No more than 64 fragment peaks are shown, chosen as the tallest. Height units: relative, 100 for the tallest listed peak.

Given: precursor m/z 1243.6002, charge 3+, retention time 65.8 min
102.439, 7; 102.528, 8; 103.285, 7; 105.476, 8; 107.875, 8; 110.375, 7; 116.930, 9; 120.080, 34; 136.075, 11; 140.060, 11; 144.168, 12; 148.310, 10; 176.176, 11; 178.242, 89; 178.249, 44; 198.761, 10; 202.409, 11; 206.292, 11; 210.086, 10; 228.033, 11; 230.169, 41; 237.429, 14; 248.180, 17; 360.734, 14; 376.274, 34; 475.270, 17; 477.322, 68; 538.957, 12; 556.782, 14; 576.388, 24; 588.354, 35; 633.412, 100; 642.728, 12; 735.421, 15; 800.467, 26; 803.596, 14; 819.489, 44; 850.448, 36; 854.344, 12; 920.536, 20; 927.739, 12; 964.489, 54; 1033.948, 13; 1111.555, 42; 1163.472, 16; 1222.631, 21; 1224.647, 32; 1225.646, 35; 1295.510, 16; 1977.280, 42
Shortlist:
1) [TMT6plex]-SGTIFDNFLITN[Deamidated]DEAYAEEFGNETWGVTK[TMT6plex] selected as M+1: low
2) [TMT6plex]-SGTIFDNFLITN[Deamidated]DEAYAEEFGN[Deamidated]ETWGVTK[TMT6plex]: very low
Measured neutral mass: 3727.779 Da (M+1 peak)
Fragment assignments, assuming the first: 120.080 F immonium | 136.075 Y immonium | 230.169 cleaved tag | 376.274 y(1) | 475.270 b(3) | 477.322 y(2) | 576.388 y(3) | 588.354 b(4) | 633.412 y(4) | 735.421 b(5) | 819.489 y(5) | 850.448 b(6) | 920.536 y(6) | 964.489 b(7) | 1111.555 b(8) | 1224.647 b(9) | 1225.646 b(9) iso1

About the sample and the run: This sample is of Mus musculus origin. Sample conditions: material: cerebral cortex; time: adult; extract: N-glycopeptides (HILIC and multi-lectin enrichment, PNGase F deglycosylated); fraction: 9. The peptides come from proteins digested with trypsin. Tandem mass spectra were obtained on Orbitrap Fusion Lumos by means of HCD fragmentation.